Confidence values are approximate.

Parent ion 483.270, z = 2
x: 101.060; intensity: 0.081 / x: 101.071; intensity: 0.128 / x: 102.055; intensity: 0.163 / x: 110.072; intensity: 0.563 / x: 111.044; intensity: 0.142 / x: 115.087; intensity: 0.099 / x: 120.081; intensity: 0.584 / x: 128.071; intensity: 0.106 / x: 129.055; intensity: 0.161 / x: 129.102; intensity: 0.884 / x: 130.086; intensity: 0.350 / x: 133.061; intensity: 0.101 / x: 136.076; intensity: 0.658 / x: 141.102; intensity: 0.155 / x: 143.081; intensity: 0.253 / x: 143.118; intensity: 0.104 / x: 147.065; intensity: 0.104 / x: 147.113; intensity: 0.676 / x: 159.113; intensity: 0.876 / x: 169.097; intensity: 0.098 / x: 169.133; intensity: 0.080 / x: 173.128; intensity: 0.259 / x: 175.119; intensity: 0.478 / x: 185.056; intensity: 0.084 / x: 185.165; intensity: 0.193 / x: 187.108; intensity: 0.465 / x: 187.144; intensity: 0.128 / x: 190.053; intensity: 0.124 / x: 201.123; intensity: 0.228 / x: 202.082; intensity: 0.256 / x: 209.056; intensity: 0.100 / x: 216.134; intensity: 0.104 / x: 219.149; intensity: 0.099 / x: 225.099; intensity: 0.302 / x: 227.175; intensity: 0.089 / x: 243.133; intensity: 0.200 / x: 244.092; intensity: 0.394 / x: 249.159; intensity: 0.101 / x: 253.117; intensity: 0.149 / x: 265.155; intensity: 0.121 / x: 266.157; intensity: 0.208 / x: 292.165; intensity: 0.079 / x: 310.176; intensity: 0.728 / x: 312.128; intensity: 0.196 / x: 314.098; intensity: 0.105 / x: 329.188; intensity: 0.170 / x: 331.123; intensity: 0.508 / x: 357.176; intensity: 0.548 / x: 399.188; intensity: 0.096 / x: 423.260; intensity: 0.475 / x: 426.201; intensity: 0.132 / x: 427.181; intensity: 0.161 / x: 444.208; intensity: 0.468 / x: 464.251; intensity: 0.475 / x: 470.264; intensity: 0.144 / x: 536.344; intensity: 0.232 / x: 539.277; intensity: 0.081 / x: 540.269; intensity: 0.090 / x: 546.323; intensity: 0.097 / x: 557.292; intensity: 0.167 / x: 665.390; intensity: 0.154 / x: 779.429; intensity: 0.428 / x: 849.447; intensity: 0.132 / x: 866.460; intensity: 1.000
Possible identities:
1) VSNELLYK, 99%
PTMs: none | Formula: C44H72N10O14 | Calculated mass: 964.5229 Da | Termini: one end was not made by the enzyme
Ion assignments: 147.113 -> y1, 310.176 -> y2, 423.260 -> y3, 536.344 -> y4, 665.390 -> y5, 779.429 -> y6, 866.460 -> y7, 187.108 -> b2, 129.102 -> y1-H2O, 130.086 -> y1-NH3, 292.165 -> y2-H2O, 169.097 -> b2-H2O, 159.113 -> a2, 331.123 -> int SNE, 357.176 -> int NEL, 444.208 -> int SNEL, 470.264 -> int NELL, 102.055 -> imm. E, 136.076 -> imm. Y

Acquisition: Biological source: Drosophila melanogaster. Proteins were proteolysed with trypsin. The peptide ions were fragmented by HCD; the mass spectrometer was Q Exactive.